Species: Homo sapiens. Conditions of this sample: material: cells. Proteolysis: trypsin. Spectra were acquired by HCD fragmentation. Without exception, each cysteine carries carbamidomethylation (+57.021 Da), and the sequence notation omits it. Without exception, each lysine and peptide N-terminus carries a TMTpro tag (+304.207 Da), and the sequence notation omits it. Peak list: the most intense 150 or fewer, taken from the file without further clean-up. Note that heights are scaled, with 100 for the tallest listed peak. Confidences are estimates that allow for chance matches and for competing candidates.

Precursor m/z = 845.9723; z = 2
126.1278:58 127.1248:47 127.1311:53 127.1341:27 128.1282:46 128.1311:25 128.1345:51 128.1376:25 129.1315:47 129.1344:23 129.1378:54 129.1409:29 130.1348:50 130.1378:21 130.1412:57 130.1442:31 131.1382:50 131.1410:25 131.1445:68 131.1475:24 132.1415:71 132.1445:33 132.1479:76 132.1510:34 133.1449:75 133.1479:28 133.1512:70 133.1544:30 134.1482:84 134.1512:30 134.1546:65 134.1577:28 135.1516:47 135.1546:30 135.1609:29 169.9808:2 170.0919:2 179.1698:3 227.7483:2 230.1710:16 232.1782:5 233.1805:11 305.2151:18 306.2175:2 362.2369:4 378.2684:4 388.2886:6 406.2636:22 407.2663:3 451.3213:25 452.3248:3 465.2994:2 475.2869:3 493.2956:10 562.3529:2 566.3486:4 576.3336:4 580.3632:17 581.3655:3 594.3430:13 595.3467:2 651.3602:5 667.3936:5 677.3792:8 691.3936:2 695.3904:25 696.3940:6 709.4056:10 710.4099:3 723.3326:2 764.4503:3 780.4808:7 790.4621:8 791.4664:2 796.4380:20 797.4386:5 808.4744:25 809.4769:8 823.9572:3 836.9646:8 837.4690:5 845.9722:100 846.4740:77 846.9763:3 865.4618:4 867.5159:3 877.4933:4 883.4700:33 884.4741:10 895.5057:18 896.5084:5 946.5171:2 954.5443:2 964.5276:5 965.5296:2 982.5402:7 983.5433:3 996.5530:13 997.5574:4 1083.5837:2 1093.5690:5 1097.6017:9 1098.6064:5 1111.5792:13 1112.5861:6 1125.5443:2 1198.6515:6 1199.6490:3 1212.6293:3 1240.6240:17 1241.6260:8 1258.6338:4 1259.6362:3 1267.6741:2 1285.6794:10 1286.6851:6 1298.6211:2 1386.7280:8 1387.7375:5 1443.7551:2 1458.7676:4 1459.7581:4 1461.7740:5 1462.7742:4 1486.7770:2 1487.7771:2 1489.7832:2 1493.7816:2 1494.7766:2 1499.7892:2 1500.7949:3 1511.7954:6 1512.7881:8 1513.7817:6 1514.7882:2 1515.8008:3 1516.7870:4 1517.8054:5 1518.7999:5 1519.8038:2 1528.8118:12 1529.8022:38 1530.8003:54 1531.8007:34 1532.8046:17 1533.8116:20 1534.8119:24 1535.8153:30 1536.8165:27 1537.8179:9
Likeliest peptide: TSTTLSSEEK (99%)
Chemical formula: C59[13C]14H125N13[15N]4O27
Theoretical neutral mass: 1689.9282 Da
Bonds covered: 9 of 9
Protein: Histone-lysine N-methyltransferase NSD2 (NSD2, O96028)
Protein positions: 1208-1217
Species: Homo sapiens
Annotation:
y(1)+	451.3213
y(2)+	580.3632
y(3)+	709.4056
y(4)+	796.4380
y(5)+	883.4700
y(6)+	996.5530
y(7)+	1097.6017
y(8)+	1198.6515
y(9)+	1285.6794
b(1)+	406.2636
b(2)+	493.2956
b(3)+	594.3430
b(4)+	695.3904
b(5)+	808.4744
b(6)+	895.5057
b(7)+	982.5402
b(8)+	1111.5792
b(9)+	1240.6240
y(2)-H2O+	562.3529
y(3)-H2O+	691.3936
y(5)-H2O+	865.4618
y(9)-H2O+	1267.6741
b(2)-H2O+	475.2869
b(3)-H2O+	576.3336
b(4)-H2O+	677.3792
b(5)-H2O+	790.4621
b(6)-H2O+	877.4933
b(7)-H2O+	964.5276
b(8)-H2O+	1093.5690
a(1)+	378.2684
a(2)+	465.2994
a(3)+	566.3486
a(4)+	667.3936
a(5)+	780.4808
a(6)+	867.5159
a(7)+	954.5443
a(8)+	1083.5837
a(9)+	1212.6293
precursor-H2O++	836.9646
precursor++	845.9722
tag ion	305.2151
reporter ion	126.1278
reporter ion	127.1248
reporter ion	127.1311
reporter ion	127.1341
reporter ion	128.1282
reporter ion	128.1311
reporter ion	128.1345
reporter ion	128.1376
reporter ion	129.1315
reporter ion	129.1344
reporter ion	129.1378
reporter ion	129.1409
reporter ion	130.1348
reporter ion	130.1378
reporter ion	130.1412
reporter ion	130.1442
reporter ion	131.1382
reporter ion	131.1410
reporter ion	131.1445
reporter ion	131.1475
reporter ion	132.1415
reporter ion	132.1445
reporter ion	132.1479
reporter ion	132.1510
reporter ion	133.1449
reporter ion	133.1479
reporter ion	133.1512
reporter ion	133.1544
reporter ion	134.1482
reporter ion	134.1512
reporter ion	134.1546
reporter ion	134.1577
reporter ion	135.1516
reporter ion	135.1546
reporter ion	135.1609
tag ion isotope	306.2175
b(1)+ isotope	407.2663
y(1)+ isotope	452.3248
y(2)+ isotope	581.3655
b(3)+ isotope	595.3467
b(4)+ isotope	696.3940
y(3)+ isotope	710.4099
b(5)-H2O+ isotope	791.4664
y(4)+ isotope	797.4386
b(5)+ isotope	809.4769
precursor-H2O++ isotope	837.4690
precursor++ isotope	846.4740
precursor++ 2nd isotope	846.9763
y(5)+ isotope	884.4741
b(6)+ isotope	896.5084
b(7)-H2O+ isotope	965.5296
b(7)+ isotope	983.5433
y(6)+ isotope	997.5574
y(7)+ isotope	1098.6064
b(8)+ isotope	1112.5861
y(8)+ isotope	1199.6490
b(9)+ isotope	1241.6260
y(9)+ isotope	1286.6851